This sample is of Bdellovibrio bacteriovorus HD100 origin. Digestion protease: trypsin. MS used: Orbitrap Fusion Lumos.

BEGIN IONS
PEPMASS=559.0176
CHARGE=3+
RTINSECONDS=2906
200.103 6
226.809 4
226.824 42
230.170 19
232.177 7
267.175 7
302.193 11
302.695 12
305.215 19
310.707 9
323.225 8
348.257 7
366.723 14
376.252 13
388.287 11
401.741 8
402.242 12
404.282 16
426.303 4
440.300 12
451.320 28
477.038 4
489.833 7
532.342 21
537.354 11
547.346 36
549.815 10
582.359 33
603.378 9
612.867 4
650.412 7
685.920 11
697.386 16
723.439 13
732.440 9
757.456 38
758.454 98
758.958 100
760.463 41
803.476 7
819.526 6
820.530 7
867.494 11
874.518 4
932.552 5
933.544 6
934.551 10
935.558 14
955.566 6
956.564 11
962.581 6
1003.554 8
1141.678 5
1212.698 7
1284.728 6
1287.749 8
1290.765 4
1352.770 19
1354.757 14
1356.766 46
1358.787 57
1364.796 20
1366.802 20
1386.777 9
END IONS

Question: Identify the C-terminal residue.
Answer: K, lysine.

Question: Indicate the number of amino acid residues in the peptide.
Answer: 7 residues long.

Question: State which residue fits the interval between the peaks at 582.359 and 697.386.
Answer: Measured gap 115.027 versus residue mass 115.027: a match to aspartate (D).

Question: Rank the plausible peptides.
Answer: [TMTpro]-AK[TMTpro]AVDMK[TMTpro] (99%)

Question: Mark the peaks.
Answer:
451.320  y1
582.359  y2
697.386  y3
867.494  y5
376.252  b1
440.300  b3(2+)
489.833  b4(2+)
547.346  b5(2+)
612.867  b6(2+)
348.257  a1
305.215  cleaved tag